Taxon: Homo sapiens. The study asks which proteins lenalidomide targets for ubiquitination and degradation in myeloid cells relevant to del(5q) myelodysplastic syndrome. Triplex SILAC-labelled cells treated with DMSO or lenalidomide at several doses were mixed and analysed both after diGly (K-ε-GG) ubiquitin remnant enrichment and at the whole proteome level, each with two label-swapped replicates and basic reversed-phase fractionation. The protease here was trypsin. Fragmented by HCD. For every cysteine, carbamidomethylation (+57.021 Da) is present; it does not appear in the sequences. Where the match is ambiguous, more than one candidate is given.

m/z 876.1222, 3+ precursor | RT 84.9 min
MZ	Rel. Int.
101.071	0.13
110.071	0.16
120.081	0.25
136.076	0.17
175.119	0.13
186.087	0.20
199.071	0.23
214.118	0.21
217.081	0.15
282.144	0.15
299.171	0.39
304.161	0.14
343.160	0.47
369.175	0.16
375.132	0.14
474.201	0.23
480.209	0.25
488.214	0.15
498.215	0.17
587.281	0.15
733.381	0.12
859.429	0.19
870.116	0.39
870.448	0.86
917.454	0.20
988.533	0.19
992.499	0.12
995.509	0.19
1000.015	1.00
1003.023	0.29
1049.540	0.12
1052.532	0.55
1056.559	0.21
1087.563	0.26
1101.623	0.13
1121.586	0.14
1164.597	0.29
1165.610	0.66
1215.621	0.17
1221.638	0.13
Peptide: QGLSELPAIHDLHQGILEELEER
Estimated probability: 0.99
Calculated mass: 2625.3398 Da
Mass error: +1.9 ppm
Protein: FYVE, RhoGEF and PH domain-containing protein 5 (FGD5, Q6ZNL6)
Position in protein: 944-966
Organism: Homo sapiens
Observed mass: 2625.345 Da
Order not shown by the fragments: Q1-G2, S4-E5, P7-I9, H10-D11, L12-H13, G15-I16, L17-E21
Marked peaks: y1 175.119, y2 304.161, y7 917.454, y9 1087.563, y10 1215.621, y12^2+ 733.381, y14^2+ 859.429, y17^2+ 1000.015, y18^2+ 1056.559, y20^2+ 1164.597, b2 186.087, b3 299.171, b3-NH3 282.144, b4-NH3 369.175, b5-NH3 498.215, a1 101.071, precursor-H2O^3+ 870.116, precursor-NH3^3+ 870.448, internal SE-H2O 199.071, internal SE 217.081, imm. H 110.071